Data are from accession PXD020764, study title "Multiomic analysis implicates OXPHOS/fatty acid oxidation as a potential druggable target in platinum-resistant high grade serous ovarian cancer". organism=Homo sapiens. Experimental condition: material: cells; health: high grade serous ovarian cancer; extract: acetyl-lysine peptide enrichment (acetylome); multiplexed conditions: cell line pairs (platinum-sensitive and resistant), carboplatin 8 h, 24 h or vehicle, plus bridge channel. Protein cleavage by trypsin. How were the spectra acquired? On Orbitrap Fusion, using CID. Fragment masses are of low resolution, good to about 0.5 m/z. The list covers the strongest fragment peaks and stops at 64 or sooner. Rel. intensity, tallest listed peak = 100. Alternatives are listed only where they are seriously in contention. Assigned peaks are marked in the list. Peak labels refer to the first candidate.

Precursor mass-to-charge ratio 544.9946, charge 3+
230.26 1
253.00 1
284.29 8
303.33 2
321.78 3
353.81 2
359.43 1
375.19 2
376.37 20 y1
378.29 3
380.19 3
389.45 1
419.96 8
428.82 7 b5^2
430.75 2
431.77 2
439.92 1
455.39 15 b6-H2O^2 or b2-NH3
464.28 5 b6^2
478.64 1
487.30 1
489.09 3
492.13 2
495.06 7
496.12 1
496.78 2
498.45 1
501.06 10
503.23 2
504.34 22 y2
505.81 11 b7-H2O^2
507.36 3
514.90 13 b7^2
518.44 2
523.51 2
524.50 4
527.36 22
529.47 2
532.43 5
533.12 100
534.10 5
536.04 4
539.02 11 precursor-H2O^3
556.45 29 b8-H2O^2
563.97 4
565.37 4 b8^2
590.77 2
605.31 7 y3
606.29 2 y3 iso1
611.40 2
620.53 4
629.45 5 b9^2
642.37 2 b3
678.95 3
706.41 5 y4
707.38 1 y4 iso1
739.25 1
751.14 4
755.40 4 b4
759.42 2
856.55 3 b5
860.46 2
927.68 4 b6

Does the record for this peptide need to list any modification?
Yep: a TMT 6/10/11-plex tag on the N-terminus, acetylation on K3 and a TMT 6/10/11-plex tag on K10.

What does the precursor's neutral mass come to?
Applying (m/z − 1.00728) × 3 yields 1631.962 Da.

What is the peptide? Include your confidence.
[TMT6plex]-NQK[Acetyl]LTATTQK[TMT6plex] - 0.99

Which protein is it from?
Nucleoprotein TPR (TPR, P12270), residues 746 to 755.

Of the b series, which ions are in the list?
b3, b4, b5, b6, b7, b8 and b9.